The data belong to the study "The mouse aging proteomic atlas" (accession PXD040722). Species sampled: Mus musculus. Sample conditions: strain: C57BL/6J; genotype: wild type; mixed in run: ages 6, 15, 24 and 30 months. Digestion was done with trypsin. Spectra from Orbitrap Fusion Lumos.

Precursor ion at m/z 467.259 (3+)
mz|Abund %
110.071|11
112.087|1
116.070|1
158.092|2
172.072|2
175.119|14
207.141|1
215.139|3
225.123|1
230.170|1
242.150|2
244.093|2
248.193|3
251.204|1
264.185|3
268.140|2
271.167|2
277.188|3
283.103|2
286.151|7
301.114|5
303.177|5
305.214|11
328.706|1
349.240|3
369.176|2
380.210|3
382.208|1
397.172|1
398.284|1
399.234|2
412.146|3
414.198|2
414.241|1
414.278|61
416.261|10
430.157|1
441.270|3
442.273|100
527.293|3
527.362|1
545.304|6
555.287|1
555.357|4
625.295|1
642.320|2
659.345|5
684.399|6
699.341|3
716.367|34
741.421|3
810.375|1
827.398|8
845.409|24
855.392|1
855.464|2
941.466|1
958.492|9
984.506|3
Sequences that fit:
#1 [+304.2071]-HLEGNELQR, 99%
Chemical formula: C53[13C]7H99N17[15N]2O19; Bonds covered: 8 of 8; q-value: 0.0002; Protein: Alpha-(1,6)-fucosyltransferase (Fut8, Q9WTS2); Location: 139-147; Neutral mass: 1398.755 Da
Peak annotations: y(1) (175.119); y(2) (303.177); y(3) (416.261); y(4) (545.304); y(5) (659.345); y(6) (716.367); y(7) (845.409); y(8) (958.492); b(1) (442.273); b(2) (555.357); b(3) (684.399); b(4) (741.421); b(5) (855.464); b(6) (984.506); y(1)-NH3 (158.092); y(2)-NH3 (286.151); y(3)-NH3 (399.234); y(4)-H2O (527.293); y(5)-NH3 (642.320); y(6)-NH3 (699.341); y(7)-H2O (827.398); y(8)-NH3 (941.466); a(1) (414.278); a(2) (527.362); internal-GN (172.072); internal-LQ (242.150); internal-NE (244.093); internal-EGN-H2O (283.103); internal-EGN (301.114); internal-LEGN (414.198); internal-EGNE (430.157); immonium H (110.071); immonium R-NH3 (112.087); cleaved tag (305.214)